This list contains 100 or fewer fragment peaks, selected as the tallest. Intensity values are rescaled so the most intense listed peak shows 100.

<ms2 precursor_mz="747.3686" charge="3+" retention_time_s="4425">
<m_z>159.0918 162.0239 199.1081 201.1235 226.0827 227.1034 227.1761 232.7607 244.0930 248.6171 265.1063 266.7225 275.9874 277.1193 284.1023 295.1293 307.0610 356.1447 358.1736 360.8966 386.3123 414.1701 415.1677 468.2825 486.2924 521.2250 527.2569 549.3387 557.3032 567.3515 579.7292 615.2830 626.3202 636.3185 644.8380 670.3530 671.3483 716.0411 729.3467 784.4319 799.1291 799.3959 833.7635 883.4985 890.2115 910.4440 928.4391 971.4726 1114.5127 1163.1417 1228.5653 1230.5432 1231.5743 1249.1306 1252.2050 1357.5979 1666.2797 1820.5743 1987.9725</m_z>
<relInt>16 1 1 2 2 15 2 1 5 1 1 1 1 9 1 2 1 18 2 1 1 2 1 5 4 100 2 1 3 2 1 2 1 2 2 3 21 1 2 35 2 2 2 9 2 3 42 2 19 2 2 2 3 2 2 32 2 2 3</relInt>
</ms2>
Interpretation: IIRGDDEEWNEVLNKAGPNA, 0.99
Elemental formula: C96H150N28O34
Theoretical neutral mass: 2239.0869 Da
Precursor mass error: -1.3 ppm
Intensity explained: 47%
Bond coverage: 11 of 19
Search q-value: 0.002
Measured neutral mass: 2239.084 Da
Fragment matches:
- 928.4391: b8
- 784.4319: y8
- 1357.5979: b11
- 671.3483: y7
- 1114.5127: b9
- 159.0918: Imm-W
- 883.4985: y9
- 244.0930: NE internal
- 670.3530: b6
- 557.3032: y6
- 1228.5653: b10
- 799.3959: b7
- 226.0827: NE-18 internal
- 358.1736: y4
- 227.1761: b2

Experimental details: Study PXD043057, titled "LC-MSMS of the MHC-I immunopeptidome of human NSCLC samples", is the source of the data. Sample from Homo sapiens. Proteogenomic study of the MHC class I immunopeptidome of primary non-small cell lung cancer tumors, using sample-specific RNA-seq databases to identify MHC I-associated peptides and classify them as mutated or unmutated tumor antigens. All runs are tumor samples from individual patients, some injected twice, with no treatment or control groups. The sample: material: lung tumor tissue; clinical group: non-small cell lung carcinoma; extract: MHC class I immunoprecipitation (W6/32), eluted peptides. No protease step here; the peptides were measured undigested. The spectra were recorded on orbitrap.